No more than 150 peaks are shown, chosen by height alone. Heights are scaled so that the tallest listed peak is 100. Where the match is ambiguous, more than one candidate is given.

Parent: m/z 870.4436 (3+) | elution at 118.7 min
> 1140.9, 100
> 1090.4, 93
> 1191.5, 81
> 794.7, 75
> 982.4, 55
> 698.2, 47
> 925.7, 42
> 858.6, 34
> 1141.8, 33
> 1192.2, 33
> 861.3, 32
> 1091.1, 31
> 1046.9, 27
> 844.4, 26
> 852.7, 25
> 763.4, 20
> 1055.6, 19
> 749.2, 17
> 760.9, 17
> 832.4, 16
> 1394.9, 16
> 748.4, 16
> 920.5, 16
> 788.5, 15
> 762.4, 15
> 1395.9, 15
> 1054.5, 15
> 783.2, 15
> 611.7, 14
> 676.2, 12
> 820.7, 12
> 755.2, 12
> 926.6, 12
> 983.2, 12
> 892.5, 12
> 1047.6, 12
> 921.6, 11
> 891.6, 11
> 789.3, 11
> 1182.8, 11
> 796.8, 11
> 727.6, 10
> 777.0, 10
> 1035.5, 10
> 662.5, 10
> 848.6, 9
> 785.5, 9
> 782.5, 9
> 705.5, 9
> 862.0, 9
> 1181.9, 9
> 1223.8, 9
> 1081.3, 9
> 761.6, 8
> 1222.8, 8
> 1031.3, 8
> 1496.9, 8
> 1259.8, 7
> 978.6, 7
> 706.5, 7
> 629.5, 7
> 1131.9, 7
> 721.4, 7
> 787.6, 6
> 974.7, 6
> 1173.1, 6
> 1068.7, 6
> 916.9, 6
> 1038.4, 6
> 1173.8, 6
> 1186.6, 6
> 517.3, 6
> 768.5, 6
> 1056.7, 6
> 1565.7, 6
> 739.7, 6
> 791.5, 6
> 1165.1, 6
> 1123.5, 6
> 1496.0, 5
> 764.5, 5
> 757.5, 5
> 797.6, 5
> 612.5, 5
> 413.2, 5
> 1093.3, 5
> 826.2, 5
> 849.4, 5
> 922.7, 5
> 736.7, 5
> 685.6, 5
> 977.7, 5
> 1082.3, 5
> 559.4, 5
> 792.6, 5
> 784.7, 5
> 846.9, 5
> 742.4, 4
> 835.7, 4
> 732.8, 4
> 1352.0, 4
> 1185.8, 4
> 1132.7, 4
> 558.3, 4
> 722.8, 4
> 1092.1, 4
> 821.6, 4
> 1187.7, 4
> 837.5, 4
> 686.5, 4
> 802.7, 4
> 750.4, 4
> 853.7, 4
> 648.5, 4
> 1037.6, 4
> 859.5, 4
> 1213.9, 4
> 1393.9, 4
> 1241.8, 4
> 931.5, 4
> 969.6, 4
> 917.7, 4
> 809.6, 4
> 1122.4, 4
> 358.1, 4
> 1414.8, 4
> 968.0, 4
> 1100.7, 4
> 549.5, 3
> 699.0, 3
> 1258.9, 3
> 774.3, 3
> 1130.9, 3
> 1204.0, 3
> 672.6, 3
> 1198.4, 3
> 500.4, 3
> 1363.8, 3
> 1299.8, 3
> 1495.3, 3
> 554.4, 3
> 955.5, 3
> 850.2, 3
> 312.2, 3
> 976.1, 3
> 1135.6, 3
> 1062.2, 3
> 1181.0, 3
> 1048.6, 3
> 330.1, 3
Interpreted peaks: 330.1 b3; 662.5 y5; 676.2 y11(2+); 698.2 y17(3+); 760.9 y19(3+); 791.5 y6; 794.7 y20(3+); 796.8 y13(2+); 832.4 y21(3+); 861.3 y14(2+); 920.5 y7; 921.6 y7 iso1; 925.7 y15(2+); 982.4 y16(2+); 1046.9 y17(2+); 1081.3 y18-H2O(2+); 1090.4 y18(2+); 1135.6 y9; 1140.9 y19(2+); 1191.5 y20(2+); 1222.8 y10
Proposed peptide: DLTTSEIEEQIKSSKEELFNLR
Certainty: probable
Mods: none
Intensity explained: 41%
Backbone bonds with an ion: 15 of 21
Protein match: Large ribosomal subunit protein uL29 (rpmC, P66172)
Organism: Staphylococcus aureus
Observed mass: 2608.309 Da
Order taken from the database: Q10-I11, S14-K15, L18-R22

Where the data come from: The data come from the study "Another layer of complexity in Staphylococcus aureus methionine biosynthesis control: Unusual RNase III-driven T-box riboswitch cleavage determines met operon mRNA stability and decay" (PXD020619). Organism: Staphylococcus aureus subsp. aureus str. Newman. Conditions of this sample: strain: Newman; material: cells; medium: chemically defined medium without methionine; treatment: methionine addition after methionine deprivation; dose: 10 mM methionine; time: 240 min after methionine addition; method: Orbitrap Elite, label-free. The digesting enzyme was trypsin. Fragmentation | CID. MS2 resolution: low (0.5 m/z tolerance).